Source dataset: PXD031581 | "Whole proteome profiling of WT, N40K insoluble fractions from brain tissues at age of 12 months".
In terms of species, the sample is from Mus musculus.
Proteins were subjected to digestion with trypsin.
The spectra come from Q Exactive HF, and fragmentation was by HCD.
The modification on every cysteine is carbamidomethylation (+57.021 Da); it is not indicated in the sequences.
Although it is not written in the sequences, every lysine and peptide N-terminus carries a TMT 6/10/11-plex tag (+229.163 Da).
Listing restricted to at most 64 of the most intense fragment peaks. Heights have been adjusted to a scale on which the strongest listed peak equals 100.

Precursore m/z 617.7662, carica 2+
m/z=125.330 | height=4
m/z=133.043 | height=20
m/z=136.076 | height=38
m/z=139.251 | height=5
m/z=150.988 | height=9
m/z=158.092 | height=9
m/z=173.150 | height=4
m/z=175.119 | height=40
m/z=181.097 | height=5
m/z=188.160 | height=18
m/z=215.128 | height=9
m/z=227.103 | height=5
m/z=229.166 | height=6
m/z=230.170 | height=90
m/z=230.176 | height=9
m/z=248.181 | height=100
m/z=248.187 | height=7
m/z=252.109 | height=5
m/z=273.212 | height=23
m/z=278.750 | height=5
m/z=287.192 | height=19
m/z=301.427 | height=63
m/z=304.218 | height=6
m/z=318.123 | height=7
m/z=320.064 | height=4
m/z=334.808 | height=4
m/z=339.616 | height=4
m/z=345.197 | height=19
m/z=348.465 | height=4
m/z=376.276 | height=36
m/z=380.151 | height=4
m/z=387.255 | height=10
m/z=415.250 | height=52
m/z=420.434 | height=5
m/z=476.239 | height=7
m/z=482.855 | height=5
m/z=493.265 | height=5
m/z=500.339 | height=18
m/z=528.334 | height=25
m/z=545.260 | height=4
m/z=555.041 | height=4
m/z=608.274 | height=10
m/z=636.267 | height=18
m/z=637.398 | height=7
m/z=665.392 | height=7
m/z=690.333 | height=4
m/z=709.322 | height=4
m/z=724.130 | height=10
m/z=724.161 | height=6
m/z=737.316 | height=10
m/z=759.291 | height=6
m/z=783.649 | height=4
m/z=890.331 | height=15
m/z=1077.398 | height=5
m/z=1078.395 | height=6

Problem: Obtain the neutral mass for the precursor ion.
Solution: M = (m/z − 1.00728) × 2 = 1233.518 Da.

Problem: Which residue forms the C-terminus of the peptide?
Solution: The residue is arginine (R).

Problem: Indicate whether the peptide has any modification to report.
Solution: None.

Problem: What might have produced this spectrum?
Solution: DMCTYCR (prob. 95%)

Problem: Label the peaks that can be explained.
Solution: tag ion at 230.170, y1 at 175.119, Y immonium at 136.076, C(cam) immonium at 133.043, b1 at 345.197, b3 at 636.267, y6 at 890.331, a3 at 608.274, b4 at 737.316, y1-NH3 at 158.092, b2 at 476.239, y2-NH3 at 318.123, y5 at 759.291, a4 at 709.322, y5²⁺ at 380.151

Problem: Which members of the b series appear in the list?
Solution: b1, b2, b3 and b4.